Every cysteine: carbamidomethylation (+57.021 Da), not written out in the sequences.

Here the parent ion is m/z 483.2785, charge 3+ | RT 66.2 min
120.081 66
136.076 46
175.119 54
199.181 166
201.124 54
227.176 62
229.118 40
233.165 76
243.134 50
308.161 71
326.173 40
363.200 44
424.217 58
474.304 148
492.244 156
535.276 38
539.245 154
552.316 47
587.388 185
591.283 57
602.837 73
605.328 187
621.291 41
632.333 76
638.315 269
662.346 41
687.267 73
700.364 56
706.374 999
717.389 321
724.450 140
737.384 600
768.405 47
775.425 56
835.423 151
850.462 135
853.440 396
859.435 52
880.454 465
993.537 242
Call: LIEVLYNKEQAK
Estimated confidence: high
Other candidates: none found
PTMs: none; Elemental formula: C66H110N16O20; Mass error: +3.8 ppm; Matched intensity: 23%; Source protein: DJ-1 family protein (BN1205_031580, B9PZH8); Residues: 235-246; Protein's organism: Toxoplasma gondii
Peaks accounted for: 136.076 immonium Y, 199.181 a2, 201.124 y2-NH3, 227.176 b2, 700.364 y6-NH3, 717.389 y6, 880.454 y7, 993.537 y8
Probably mixed in: IFTIESTR (2+), giving 175.119 y1, 363.200 y3, 492.244 y4, 605.328 y5, 706.374 y6, 853.440 y7

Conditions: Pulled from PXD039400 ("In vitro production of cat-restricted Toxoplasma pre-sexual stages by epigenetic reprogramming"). Species in the dataset: Homo sapiens and Toxoplasma gondii RH. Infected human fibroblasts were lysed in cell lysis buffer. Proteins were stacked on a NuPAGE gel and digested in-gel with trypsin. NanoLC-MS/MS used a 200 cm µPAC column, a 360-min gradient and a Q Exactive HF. The proteins were cleaved with trypsin. Data were collected on Q Exactive HF.